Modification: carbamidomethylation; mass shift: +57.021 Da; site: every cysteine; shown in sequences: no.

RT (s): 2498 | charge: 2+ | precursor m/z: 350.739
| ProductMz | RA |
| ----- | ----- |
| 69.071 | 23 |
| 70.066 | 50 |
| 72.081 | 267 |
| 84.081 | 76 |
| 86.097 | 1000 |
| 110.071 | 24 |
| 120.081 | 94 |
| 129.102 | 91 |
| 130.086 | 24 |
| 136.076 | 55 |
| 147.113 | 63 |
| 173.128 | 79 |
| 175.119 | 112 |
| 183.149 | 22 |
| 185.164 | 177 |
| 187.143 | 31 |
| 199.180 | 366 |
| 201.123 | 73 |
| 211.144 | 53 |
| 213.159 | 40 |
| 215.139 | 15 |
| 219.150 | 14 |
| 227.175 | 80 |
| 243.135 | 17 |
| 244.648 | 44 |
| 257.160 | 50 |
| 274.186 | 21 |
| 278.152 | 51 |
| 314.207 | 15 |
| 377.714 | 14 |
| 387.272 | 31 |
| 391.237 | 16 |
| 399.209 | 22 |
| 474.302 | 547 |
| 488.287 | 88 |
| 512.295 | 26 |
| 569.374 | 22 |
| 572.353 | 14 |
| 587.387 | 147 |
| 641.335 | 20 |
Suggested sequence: LLKAGAK
Estimated confidence: 35%
Other candidates: LIKAGAK (35%); another sequence or form (30%)
Mass alone cannot separate the I and L versions.
Precursor neutral mass: 699.463 Da
Peak assignments for the leading candidate:
84.081  immonium K-17
86.097  immonium L/I
129.102  y1-18
130.086  y1-17
147.113  y1
199.180  a2
201.123  y2-17
227.175  b2
257.160  y3-18
474.302  y5
587.387  y6

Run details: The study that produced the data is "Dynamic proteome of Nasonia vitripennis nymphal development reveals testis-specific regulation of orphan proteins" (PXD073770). Sample: Nasonia vitripennis. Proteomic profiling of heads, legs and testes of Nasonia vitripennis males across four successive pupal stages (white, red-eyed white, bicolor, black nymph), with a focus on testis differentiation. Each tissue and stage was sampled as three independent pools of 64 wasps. Digest: trypsin. Source instrument: Q Exactive HF.